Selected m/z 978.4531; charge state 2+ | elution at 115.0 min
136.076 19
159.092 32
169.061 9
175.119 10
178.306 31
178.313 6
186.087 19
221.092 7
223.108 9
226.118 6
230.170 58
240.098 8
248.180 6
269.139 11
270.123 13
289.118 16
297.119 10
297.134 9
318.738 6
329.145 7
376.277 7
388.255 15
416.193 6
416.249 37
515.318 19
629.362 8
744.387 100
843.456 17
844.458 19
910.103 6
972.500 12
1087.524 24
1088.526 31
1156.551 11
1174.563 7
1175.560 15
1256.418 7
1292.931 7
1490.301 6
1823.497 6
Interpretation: [+229.1629]-WVNDVEDSYGQQWT 99%
Formula: C85[13C]4H123N20[15N]O29
Calculated mass: 1954.8900 Da
Matched intensity: 66%
Backbone bonds with an ion: 8 of 13
Protein match: Sodium/potassium-transporting ATPase subunit alpha-1 (Atp1a1, Q8VDN2)
Residues: 894-907
Measured neutral mass: 1954.892 Da
Residues the ladder does not order: Y9-T14
Peaks accounted for: Imm-Y = 136.076, Imm-W = 159.092, GQ internal = 186.087, YG internal = 221.092, tag ion = 230.170, VND internal = 329.145, a(1) = 388.255, y(3)-H2O = 416.193, b(1) = 416.249, b(2) = 515.318, b(3) = 629.362, b(4) = 744.387, b(5) = 843.456, b(6) = 972.500, b(7) = 1087.524, b(7) M+1 = 1088.526, b(8)-H2O = 1156.551, b(8) = 1174.563

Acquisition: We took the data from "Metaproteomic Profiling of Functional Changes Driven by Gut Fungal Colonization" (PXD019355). The sample is from Mus musculus. Recorded for this sample: material: jejunal tissue. For digestion, trypsin was used. Tandem mass spectra were obtained on Orbitrap Fusion Lumos by means of HCD fragmentation.